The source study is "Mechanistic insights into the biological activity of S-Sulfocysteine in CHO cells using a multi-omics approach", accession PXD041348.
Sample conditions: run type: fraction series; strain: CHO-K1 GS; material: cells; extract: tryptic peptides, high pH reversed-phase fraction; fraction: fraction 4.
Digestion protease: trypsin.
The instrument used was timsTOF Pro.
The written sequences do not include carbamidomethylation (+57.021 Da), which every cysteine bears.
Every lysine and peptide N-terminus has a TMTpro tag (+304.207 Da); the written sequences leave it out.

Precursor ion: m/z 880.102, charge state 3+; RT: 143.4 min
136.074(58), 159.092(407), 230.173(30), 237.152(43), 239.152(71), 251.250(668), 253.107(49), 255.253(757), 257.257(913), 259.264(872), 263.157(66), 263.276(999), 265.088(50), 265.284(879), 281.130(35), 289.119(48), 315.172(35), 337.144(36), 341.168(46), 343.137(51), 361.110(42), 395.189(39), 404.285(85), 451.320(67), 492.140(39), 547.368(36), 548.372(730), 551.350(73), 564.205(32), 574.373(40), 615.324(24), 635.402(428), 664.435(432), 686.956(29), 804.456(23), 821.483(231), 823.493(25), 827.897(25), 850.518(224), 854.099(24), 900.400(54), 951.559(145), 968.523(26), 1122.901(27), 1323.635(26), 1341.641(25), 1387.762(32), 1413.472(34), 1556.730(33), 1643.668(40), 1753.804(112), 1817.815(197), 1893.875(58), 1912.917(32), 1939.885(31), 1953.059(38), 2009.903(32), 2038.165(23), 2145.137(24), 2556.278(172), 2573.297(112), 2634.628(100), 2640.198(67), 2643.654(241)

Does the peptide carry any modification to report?
Yes, it is modified: oxidation on M13.

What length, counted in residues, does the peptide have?
The peptide has 17 residues.

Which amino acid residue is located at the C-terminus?
Lysine (K)

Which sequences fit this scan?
{"VFIWTCDDASGNM(+15.99)WSPK": "confident"}

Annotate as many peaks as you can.
W immonium 159.09
b1 404.29
y1 451.32
internal TCDD 492.14
y2 548.37
b2 551.35
y3 635.40
b3 664.44
y4-NH3 804.46
y4 821.48
b4 850.52
b5 951.56
y5 968.52
b8-H2O 1323.64
b8 1341.64
b11 1556.73
b13-CH4SO 1753.80
b13 1817.82
b14-CH4SO 1939.89

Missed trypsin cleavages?
Missed cleavages: none.

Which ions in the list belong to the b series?
b1, b2, b3, b4, b5, b8, b11 and b13.

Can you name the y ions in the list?
y1, y2, y3, y4 and y5.